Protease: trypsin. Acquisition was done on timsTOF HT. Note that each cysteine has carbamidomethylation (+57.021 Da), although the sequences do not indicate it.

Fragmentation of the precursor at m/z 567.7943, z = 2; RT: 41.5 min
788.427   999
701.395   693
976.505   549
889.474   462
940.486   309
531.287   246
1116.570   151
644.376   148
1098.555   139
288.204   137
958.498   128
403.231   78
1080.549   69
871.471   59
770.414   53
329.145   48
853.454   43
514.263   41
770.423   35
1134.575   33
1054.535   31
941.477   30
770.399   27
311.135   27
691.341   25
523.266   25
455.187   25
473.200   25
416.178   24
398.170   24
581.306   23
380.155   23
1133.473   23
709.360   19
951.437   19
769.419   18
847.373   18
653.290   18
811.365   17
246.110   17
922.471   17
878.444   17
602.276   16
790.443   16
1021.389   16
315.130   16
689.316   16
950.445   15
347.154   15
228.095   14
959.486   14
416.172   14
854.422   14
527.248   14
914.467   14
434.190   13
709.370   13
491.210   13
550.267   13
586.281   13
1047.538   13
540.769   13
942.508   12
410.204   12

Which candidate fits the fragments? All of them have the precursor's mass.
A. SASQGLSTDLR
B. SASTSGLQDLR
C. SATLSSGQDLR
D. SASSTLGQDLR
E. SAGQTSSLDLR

Select B (SASTSGLQDLR). Series b and y, matched ions: 7 for A, 14 for B, 6 for C, 10 for D and 5 for E.

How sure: 99%
Assignments: 228.10 is b3-H2O, 246.11 is b3, 288.20 is y2, 329.15 is b4-H2O, 347.15 is b4, 403.23 is y3, 416.18 is b5-H2O, 434.19 is b5, 473.20 is b6-H2O, 491.21 is b6, 514.26 is y4-NH3, 531.29 is y4, 586.28 is b7-H2O, 644.38 is y5, 701.40 is y6, 770.41 is y7-H2O, 788.43 is y7, 847.37 is b9, 871.47 is y8-H2O, 889.47 is y8, 958.50 is y9-H2O, 959.49 is y9-NH3, 976.51 is y9, 1047.54 is y10, 1134.58 is parent